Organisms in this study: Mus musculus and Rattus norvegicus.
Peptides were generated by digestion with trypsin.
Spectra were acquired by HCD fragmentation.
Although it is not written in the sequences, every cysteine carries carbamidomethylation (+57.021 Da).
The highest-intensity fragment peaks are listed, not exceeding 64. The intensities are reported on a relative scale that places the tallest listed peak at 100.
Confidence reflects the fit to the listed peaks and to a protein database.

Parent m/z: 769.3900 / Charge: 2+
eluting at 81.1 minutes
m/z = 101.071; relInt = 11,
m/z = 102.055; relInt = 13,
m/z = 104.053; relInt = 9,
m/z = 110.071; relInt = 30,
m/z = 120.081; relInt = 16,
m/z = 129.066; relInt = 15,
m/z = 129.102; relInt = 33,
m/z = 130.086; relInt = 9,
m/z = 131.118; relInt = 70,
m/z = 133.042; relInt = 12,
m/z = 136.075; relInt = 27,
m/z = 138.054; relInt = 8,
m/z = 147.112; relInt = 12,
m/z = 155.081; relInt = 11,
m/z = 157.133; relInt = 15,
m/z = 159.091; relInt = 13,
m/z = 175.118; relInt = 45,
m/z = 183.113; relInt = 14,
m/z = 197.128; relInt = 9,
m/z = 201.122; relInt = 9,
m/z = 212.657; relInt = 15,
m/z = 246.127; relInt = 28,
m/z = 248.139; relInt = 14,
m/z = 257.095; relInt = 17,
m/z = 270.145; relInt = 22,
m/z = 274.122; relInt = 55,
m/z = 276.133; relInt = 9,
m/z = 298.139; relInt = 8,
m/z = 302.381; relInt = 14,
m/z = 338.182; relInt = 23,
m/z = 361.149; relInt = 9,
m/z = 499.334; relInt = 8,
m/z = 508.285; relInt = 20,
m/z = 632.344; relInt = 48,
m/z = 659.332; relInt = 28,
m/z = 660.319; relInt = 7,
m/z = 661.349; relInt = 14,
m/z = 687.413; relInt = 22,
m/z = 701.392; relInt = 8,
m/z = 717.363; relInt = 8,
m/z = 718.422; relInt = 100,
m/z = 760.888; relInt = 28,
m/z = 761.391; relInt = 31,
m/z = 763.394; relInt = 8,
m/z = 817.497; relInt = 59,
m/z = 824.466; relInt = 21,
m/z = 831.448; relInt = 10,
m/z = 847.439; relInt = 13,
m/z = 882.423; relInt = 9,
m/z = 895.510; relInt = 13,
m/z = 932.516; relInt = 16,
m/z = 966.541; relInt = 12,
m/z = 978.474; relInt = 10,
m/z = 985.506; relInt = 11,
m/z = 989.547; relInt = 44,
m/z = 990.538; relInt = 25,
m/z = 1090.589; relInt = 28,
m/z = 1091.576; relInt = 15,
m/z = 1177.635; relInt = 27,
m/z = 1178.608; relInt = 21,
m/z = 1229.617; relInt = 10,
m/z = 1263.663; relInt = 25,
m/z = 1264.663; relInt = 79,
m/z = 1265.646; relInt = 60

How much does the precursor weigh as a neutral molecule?
1536.765 Da; that is (m/z − 1.00728) times 2.

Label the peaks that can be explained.
175.118 (y1 +R) | 338.182 (y2 +Y) | 508.285 (y4 +GI) | 718.422 (y6 +PI) | 817.497 (y7 +V) | 932.516 (y8 +D) | 989.547 (y9 +G) | 1090.589 (y10 +T) | 1177.635 (y11 +S) | 1264.663 (y12 +S) | 274.122 (b2 +LC) | 361.149 (b3 +S) | 701.392 (y6-17) | 246.127 (a2) | 760.888 (precursor-17^2) | 197.128 (int(VP)) | 133.042 (immonium C(cam)) | 136.075 (immonium Y) | 761.391 (precursor-17^2 M+1) | 990.538 (y9 M+1) | 1091.576 (y10 M+1) | 1265.646 (y12 M+1)

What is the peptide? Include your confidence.
LCSSTGDVPIGIYR - 0.99

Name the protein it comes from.
Potassium channel subfamily T member 2 (Kcnt2, D3Z649, Mus musculus), residues 947 to 960; it is shared, with other genes numbering 1.

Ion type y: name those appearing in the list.
y1, y2, y4, y6, y7, y8, y9, y10, y11 and y12.

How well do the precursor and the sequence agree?
Theoretical m/z = 769.3876, thus error = +3.1 ppm.